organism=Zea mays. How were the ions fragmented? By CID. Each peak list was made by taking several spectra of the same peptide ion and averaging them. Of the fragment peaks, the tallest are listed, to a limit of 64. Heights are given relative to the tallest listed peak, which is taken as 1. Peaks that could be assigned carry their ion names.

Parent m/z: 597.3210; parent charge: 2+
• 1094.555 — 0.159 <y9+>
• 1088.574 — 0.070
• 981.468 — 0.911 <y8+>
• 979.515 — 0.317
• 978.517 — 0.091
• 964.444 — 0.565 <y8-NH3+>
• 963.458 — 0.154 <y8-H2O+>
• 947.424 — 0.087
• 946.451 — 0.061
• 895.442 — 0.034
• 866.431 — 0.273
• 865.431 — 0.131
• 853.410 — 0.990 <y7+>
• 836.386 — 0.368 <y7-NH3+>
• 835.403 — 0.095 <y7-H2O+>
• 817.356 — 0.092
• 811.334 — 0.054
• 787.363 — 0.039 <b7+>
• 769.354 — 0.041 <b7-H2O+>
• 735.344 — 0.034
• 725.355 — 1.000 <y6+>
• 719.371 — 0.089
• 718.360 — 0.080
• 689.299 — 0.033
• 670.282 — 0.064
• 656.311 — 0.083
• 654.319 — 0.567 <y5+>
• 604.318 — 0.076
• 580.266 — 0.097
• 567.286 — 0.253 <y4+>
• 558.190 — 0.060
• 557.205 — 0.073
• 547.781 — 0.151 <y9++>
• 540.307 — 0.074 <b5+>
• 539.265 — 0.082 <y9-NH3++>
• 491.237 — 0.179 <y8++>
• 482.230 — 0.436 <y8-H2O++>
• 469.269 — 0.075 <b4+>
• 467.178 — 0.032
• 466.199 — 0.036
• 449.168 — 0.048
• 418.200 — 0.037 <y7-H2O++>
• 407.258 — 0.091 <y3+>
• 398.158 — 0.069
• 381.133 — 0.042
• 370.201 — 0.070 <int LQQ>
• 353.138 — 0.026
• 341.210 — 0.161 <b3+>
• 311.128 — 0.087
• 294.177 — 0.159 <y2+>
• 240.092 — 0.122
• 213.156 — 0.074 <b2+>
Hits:
  VLQQASC[Carbamidomethyl]IFK - 0.99
Modified residues: carbamidomethylation on C7; Molecular formula: C53H88N14O15S; Calculated mass: 1192.6274 Da; Protein match: Eukaryotic translation initiation factor 3 subunit A (TIF3A1, Q9XHR2); Protein positions: 452-461